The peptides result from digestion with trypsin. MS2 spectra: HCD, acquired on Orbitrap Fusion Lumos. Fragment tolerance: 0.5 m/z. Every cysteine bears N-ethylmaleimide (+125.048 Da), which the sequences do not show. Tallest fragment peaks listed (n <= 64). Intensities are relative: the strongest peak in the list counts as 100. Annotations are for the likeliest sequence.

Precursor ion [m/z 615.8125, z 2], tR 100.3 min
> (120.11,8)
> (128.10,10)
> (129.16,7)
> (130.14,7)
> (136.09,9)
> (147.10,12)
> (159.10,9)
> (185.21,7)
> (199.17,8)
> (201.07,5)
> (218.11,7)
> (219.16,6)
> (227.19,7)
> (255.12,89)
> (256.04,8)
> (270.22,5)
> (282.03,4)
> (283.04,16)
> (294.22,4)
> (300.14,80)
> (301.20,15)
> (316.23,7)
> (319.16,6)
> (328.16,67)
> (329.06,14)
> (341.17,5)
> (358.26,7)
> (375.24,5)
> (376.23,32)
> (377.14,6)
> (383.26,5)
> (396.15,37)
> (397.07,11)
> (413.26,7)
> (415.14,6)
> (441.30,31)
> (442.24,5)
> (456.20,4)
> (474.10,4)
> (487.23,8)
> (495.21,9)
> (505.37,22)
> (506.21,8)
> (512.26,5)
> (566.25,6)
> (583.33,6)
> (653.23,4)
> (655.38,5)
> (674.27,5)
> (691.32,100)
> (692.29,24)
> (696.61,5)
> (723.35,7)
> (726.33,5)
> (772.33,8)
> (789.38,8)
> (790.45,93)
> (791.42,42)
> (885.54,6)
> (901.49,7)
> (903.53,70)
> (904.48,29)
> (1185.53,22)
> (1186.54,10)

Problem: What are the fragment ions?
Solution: [(147.10, "y1 +K"), (218.11, "y2 +A"), (319.16, "y3 +T"), (376.23, "y4 +G"), (505.37, "y5 +E"), (691.32, "y6 +W"), (790.45, "y7 +V"), (396.15, "y7(2+)"), (903.53, "y8 +L"), (328.16, "b2 +CV"), (441.30, "b3 +L"), (726.33, "b5 +VW"), (358.26, "y4-18"), (487.23, "y5-18"), (674.27, "y6-17"), (772.33, "y7-18"), (885.54, "y8-18"), (300.14, "a2"), (413.26, "a3"), (512.26, "a4"), (159.10, "immonium W"), (377.14, "y4 13C"), (442.24, "b3 13C"), (506.21, "y5 13C"), (692.29, "y6 13C"), (791.42, "y7 13C"), (904.48, "y8 13C")]

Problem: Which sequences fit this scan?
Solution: CVLVWEGTAK
Confidence in the match: 0.99

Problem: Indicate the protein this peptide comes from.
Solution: U4/U6 small nuclear ribonucleoprotein Prp3 (PRPF3, O43395, Homo sapiens), residues 630 to 639 (other genes whose proteins hold it: 1).

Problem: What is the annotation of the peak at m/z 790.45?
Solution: At m/z 790.45 the ion is y7, which denotes the last 7 residues (VWEGTAK), charge 1+.